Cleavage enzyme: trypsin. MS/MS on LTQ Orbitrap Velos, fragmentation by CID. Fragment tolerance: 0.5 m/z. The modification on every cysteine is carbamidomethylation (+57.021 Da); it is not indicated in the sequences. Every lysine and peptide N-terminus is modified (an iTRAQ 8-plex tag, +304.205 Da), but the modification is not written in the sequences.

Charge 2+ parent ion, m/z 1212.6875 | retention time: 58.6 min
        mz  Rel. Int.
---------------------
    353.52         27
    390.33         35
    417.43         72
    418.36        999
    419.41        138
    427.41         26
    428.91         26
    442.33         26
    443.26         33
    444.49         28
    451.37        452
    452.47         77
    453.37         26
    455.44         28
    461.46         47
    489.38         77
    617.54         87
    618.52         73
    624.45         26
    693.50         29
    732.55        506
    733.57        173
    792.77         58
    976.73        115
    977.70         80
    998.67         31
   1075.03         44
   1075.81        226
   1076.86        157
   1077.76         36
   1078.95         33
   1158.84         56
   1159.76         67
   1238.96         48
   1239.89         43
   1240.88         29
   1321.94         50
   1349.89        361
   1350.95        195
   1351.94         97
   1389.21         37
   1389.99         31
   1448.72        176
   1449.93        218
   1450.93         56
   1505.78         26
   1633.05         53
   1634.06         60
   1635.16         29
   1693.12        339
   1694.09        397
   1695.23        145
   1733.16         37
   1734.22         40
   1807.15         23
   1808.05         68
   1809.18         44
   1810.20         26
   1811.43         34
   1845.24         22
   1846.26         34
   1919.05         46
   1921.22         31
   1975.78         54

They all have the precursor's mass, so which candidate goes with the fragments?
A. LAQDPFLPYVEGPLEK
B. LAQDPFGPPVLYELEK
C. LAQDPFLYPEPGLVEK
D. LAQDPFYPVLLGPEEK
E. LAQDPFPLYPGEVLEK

E, which is LAQDPFPLYPGEVLEK.

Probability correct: 99%
What each peak is: a1 = 390.33, b1 = 418.36, b1 iso1 = 419.41, y1 = 451.37, y1 iso1 = 452.47, a2 = 461.46, b2 = 489.38, b3 = 617.54, y3 = 693.50, b4 = 732.55, b4 iso1 = 733.57, y4 = 792.77, b6 = 976.73, b6 iso1 = 977.70, y7 = 1075.81, y7 iso1 = 1076.86, a8 = 1158.84, y8 = 1238.96, y8 iso1 = 1239.89, a9 = 1321.94, b9 = 1349.89, b9 iso1 = 1350.95, y10 = 1448.72, b12 = 1633.05, b12 iso1 = 1634.06, y12 = 1693.12, y12 iso1 = 1694.09, y13 = 1808.05, y13 iso1 = 1809.18, b14 = 1845.24, y14-NH3 = 1919.05